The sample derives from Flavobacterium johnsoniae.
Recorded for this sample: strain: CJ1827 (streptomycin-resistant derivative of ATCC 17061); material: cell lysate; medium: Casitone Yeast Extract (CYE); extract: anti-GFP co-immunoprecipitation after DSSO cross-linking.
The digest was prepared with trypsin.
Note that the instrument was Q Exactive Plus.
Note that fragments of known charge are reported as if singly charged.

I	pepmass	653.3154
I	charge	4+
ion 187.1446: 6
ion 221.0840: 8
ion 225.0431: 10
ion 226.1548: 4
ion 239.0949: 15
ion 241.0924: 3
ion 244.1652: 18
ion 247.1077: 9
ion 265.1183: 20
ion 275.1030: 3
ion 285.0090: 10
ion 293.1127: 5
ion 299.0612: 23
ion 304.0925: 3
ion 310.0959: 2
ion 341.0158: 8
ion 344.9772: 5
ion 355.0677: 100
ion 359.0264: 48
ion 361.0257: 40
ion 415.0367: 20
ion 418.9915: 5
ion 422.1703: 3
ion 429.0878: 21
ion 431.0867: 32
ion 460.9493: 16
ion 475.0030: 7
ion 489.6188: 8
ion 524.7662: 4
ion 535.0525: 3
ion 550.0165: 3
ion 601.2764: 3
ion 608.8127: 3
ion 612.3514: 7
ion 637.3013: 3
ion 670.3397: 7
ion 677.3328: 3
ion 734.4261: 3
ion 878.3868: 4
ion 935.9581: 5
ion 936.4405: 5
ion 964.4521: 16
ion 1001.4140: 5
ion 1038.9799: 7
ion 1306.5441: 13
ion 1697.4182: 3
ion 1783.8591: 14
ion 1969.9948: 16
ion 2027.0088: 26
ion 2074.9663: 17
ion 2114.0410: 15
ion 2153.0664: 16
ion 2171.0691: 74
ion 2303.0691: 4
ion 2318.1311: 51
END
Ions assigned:
244.1652,y2
489.6188,y13³⁺
1969.9948,y18
2027.0088,y19
2114.0410,y20
2171.0691,y21
2318.1311,y22
293.1127,b2
226.1548,y2-H2O
2153.0664,y21-H2O
275.1030,b2-H2O
422.1703,b3-H2O
265.1183,a2
Match: EYFGSGGESDDSRPIRDTTPAKPK
Certainty: high, 90%
Backbone bonds with an ion: 7 of 23; From protein: N-acetylmuramoyl-L-alanine amidase (SAMN05444388_10255, A0A1M6XRN2); Observed mass: 2609.232 Da